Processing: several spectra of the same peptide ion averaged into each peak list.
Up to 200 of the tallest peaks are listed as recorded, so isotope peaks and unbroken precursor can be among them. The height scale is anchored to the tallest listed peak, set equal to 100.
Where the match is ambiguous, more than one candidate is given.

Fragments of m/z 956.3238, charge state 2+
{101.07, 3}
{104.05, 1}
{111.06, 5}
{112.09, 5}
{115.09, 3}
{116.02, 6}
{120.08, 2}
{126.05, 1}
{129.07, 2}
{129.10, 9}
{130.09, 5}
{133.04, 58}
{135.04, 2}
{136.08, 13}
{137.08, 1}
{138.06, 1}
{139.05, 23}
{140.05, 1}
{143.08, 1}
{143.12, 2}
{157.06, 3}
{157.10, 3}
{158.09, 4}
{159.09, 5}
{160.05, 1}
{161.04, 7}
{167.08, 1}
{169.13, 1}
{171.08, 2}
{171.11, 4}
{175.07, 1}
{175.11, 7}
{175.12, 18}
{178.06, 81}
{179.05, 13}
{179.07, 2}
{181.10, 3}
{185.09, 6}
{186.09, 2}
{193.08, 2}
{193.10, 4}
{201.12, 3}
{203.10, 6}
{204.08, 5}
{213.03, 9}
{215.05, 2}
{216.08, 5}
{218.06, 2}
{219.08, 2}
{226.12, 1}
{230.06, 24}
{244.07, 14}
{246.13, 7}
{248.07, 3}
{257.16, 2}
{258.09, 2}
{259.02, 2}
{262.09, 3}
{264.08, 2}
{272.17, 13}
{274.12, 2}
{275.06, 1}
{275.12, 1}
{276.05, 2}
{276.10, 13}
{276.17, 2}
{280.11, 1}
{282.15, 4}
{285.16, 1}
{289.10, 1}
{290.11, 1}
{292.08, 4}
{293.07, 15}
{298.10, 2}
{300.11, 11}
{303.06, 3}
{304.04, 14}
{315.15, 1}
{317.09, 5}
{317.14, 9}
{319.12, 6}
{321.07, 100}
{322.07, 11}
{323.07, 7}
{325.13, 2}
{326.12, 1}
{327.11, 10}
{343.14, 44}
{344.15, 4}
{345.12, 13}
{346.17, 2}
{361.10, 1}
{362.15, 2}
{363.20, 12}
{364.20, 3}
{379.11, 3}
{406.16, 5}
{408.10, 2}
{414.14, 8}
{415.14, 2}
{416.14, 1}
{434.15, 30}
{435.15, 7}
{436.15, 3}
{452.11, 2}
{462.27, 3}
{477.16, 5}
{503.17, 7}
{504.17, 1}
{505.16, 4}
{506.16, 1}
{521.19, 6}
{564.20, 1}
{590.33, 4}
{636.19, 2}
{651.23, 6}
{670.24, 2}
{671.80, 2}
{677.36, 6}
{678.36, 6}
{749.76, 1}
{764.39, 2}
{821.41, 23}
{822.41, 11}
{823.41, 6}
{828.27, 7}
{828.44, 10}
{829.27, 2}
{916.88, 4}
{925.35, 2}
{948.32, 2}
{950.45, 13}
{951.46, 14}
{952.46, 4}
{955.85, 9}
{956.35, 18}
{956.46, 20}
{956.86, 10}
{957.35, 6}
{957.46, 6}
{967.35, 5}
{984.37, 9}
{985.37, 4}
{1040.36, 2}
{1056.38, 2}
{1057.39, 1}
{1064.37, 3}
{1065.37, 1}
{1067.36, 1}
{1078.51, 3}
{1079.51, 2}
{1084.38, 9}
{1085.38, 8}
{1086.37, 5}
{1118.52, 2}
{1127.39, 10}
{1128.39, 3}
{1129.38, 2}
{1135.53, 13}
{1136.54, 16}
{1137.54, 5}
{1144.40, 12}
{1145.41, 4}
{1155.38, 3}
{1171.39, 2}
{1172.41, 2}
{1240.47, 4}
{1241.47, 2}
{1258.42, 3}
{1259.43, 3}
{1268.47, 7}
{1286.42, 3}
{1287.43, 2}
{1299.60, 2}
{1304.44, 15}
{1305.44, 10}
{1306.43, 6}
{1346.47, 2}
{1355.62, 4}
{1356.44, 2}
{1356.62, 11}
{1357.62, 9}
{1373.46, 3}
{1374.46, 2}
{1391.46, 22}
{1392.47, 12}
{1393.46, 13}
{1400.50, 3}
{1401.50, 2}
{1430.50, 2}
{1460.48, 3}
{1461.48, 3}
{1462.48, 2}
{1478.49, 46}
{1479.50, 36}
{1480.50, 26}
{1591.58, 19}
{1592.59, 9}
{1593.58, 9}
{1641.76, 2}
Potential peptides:
- C[+57.0215]C[+57.0215]ISSC[+57.0215]C[+57.0215]RPSC[+57.0215]C[+57.0215]MSS 0.99
PTMs: carbamidomethylation on C1, carbamidomethylation on C2, carbamidomethylation on C6, carbamidomethylation on C7, carbamidomethylation on C11 and carbamidomethylation on C12 | Molecular formula: C67H114N24O27S7 | Matched intensity: 43% | Cleavages seen: 9 of 14
Annotated peaks: y2 = 193.08 | y7 = 828.27 | y8 = 984.37 | y9 = 1144.40 | y10 = 1304.44 | y11 = 1391.46 | y12 = 1478.49 | y13 = 1591.58 | b2 = 321.07 | b3 = 434.15 | b4 = 521.19 | b8 = 1084.38 | b10 = 1268.47 | y2-H2O = 175.07 | y8-NH3 = 967.35 | y10-H2O = 1286.42 | y11-H2O = 1373.46 | y12-H2O = 1460.48 | b2-H2O = 303.06 | b4-H2O = 503.17 | b8-NH3 = 1067.36 | a1 = 133.04 | a2 = 293.07 | a3 = 406.16 | a8 = 1056.38 | a10 = 1240.47 | int. PSC[+57.0215]-H2O = 327.11 | int. PSC[+57.0215] = 345.12 | int. C[+57.0215]MS-H2O = 361.10 | int. C[+57.0215]MS = 379.11 | int. SC[+57.0215]C[+57.0215] = 408.10 | int. C[+57.0215]C[+57.0215]M = 452.11 | int. C[+57.0215]C[+57.0215]R = 477.16 | int. PSC[+57.0215]C[+57.0215] = 505.16 | int. SC[+57.0215]C[+57.0215]R = 564.20 | int. PSC[+57.0215]C[+57.0215]M = 636.19 | Imm-M = 104.05 | Imm-R-NH3 = 112.09 | b2 13C = 322.07 | b3 13C = 435.15 | b4-H2O 13C = 504.17 | int. PSC[+57.0215]C[+57.0215] 13C = 506.16 | y7 13C = 829.27 | y8 13C = 985.37 | a8 13C = 1057.39 | b8 13C = 1085.38 | b8 13C2 = 1086.37 | y9 13C = 1145.41 | a10 13C = 1241.47 | y10-H2O 13C = 1287.43 | y10 13C = 1305.44 | y10 13C2 = 1306.43 | y11-H2O 13C = 1374.46 | y11 13C = 1392.47 | y11 13C2 = 1393.46 | y12-H2O 13C = 1461.48 | y12-H2O 13C2 = 1462.48 | y12 13C = 1479.50 | y12 13C2 = 1480.50 | y13 13C = 1592.59 | y13 13C2 = 1593.58

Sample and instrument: Organism(s): Homo sapiens. How were the ions fragmented? By HCD.